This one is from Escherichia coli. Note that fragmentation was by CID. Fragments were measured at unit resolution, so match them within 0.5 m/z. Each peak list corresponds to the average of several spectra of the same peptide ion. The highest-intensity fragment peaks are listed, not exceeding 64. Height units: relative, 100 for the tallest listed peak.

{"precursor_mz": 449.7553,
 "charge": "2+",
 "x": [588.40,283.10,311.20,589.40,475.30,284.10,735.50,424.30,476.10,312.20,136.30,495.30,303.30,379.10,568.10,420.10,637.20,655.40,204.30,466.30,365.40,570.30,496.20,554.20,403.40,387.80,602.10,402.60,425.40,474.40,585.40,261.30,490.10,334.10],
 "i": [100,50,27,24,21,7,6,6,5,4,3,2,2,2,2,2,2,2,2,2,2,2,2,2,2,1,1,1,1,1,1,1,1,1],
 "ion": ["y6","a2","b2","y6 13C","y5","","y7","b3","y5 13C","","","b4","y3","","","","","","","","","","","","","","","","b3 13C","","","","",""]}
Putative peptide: YFLATVGK
Probability correct: 99%
Monoisotopic mass: 897.4960 Da; Protein: Uncharacterized protein YjjU (yjjU, P39407); Taxon: Escherichia coli; Stretches of unproven order: V6-K8